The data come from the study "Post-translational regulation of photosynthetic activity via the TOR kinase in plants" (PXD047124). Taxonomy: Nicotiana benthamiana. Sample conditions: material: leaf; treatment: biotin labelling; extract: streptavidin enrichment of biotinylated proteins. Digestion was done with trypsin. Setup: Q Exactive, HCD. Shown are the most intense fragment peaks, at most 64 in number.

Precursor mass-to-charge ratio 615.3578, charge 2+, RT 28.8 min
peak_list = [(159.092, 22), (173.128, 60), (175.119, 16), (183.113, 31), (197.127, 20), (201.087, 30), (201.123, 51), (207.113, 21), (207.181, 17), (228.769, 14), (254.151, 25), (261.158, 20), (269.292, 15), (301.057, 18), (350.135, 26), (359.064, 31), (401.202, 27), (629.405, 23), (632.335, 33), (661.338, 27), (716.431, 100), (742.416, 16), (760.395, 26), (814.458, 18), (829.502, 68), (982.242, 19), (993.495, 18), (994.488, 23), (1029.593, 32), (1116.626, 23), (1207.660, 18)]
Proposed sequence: LSAEISALGLQK (90%)
PTMs: none | Mass error: -1.3 ppm | Bond coverage: 4 of 11 | Stretches of unproven order: A3-E4, S6-K12
Fragment assignments: a2 173.128, b2-H2O 183.113, internal AE 201.087, b2 201.123, b3-H2O 254.151, b4 401.202, y7 716.431, y10 1029.593, y11 1116.626